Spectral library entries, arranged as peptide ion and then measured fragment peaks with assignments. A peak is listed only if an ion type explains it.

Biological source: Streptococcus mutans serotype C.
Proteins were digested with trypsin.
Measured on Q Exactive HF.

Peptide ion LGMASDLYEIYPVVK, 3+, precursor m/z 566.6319
129.1022  533 "y1-H2O+"
130.0861  69 "y1-NH3+"
136.0756  1000 "imm(Y)"
147.1128  190 "y1+"
169.1339  81 "int PV-CO"
173.1278  430 "y3++"
197.1281  223 "int PV"
246.1810  349 "y2+"
293.1122  75 "int YE"
296.1966  66 "int PVV"
442.3013  508 "y4+"
605.3652  230 "y5+"
718.4452  215 "y6+"
829.4792  61 "y7-H2O+"
847.4866  236 "y7+"
Confidence: 99%

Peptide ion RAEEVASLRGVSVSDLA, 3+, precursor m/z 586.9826
159.1124  19 "int VS-CO"
187.1075  15 "int VS"
201.1230  33 "int SL"
203.0660  23 "int SD"
203.1384  31 "y2+"
229.1180  15 "int EV"
316.1497  24 "int SDL"
363.1869  13 "b7-H2O++"
486.2266  33 "b4+"
506.7807  22 "b9++"
584.8239  30 "b11++"
619.3352  51 "b12-H2O++"
628.3401  99 "b12++"
656.3366  17 "b6+"
677.8734  42 "b13++"
712.3842  42 "b14-H2O++"
721.3929  42 "b14++"
769.8959  29 "b15-H2O++"
770.3925  65 "b15-NH3++"
778.9029  1000 "b15++"
1052.5355  13 "b10-NH3+"
Confidence: 99%

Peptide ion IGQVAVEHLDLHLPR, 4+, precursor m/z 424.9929
143.1177  382 "a2+"
158.0923  123 "y1-NH3+"
171.1131  442 "b2+"
175.1190  467 "y1+"
186.0873  1000 "int GQ"
223.1557  158 "int HL-CO"
249.0970  141 "int EH-H2O"
251.1499  273 "int HL"
255.1456  102 "y2-NH3+"
261.6611  211 "y4++"
267.1089  219 "int EH"
272.1712  676 "y2+"
285.1581  205 "int GQV"
318.2029  166 "y5++"
366.1764  263 "int VEH"
385.2570  517 "y3+"
410.2356  127 "y10+++"
432.2578  105 "y7++"
437.2130  122 "int AVEH"
500.7865  563 "y8++"
522.3135  365 "y4+"
556.3062  204 "y9-H2O++"
565.3086  167 "y9++"
614.8420  140 "y10++"
635.4001  473 "y5+"
650.3619  387 "y11++"
699.8903  152 "y12++"
704.3947  477 "b13-H2O++"
750.4260  786 "y6+"
863.5094  706 "y7+"
1000.5631  288 "y8+"
1129.5984  138 "y9+"
Confidence: 99%

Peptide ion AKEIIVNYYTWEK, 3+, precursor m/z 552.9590
129.1019  338 "y1-H2O+"
130.0856  95 "y1-NH3+"
136.0754  1000 "imm(Y)"
147.1125  151 "y1+"
159.0912  160 "imm(W)"
200.1383  152 "b2+"
258.1443  195 "y2-H2O+"
276.1551  194 "y2+"
329.1801  95 "b3+"
414.2701  60 "a4+"
442.2654  263 "b4+"
462.2336  257 "y3+"
527.3538  91 "a5+"
555.3493  261 "b5+"
563.2816  482 "y4+"
654.4114  69 "b6+"
726.3441  341 "y5+"
768.4581  69 "b7+"
889.4056  171 "y6+"
1003.4444  92 "y7+"
Confidence: 99%